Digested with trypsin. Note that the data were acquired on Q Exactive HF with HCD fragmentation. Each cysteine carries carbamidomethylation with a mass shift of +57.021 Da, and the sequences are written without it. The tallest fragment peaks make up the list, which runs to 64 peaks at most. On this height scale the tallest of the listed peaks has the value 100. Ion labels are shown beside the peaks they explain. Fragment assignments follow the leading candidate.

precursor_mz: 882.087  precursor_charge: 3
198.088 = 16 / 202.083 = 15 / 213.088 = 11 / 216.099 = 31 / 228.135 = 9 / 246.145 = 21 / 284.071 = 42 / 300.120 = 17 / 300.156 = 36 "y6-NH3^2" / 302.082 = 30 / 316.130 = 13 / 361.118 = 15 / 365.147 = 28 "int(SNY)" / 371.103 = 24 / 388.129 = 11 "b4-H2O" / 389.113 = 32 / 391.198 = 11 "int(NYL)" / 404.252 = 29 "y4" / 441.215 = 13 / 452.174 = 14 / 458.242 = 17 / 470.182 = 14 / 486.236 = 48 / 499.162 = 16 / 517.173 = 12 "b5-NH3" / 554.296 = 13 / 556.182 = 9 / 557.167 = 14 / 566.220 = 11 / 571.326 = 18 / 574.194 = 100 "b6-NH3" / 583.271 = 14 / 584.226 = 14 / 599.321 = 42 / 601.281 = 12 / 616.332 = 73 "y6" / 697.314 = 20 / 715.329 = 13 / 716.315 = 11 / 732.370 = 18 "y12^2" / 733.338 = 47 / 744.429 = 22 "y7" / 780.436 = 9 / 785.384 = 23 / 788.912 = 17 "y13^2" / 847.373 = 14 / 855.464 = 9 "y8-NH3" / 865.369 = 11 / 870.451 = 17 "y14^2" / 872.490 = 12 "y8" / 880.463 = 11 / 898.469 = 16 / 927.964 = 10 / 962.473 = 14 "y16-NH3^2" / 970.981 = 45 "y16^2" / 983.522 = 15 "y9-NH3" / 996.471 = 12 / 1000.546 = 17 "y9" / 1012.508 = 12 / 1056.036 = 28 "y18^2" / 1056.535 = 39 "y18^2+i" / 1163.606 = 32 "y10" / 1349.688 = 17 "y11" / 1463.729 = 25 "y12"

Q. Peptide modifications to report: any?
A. No reportable modification.

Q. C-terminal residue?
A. K = lysine.

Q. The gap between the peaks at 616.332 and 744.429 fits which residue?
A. The residue mass of lysine (K) is 128.095, which matches the gap of 128.097.

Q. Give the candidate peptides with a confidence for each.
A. CSASQGISNYLNWYQQKPDGTVK
Estimated confidence: very high

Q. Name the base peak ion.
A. The signal at m/z 574.194 corresponds to b6-NH3, namely the first 6 residues (CSASQG), charge 1+ after loss of ammonia.

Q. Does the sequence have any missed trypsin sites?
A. Zero missed sites.

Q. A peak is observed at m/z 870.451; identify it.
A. The signal at m/z 870.451 corresponds to y14^2, namely the last 14 residues (YLNWYQQKPDGTVK), charge 2+.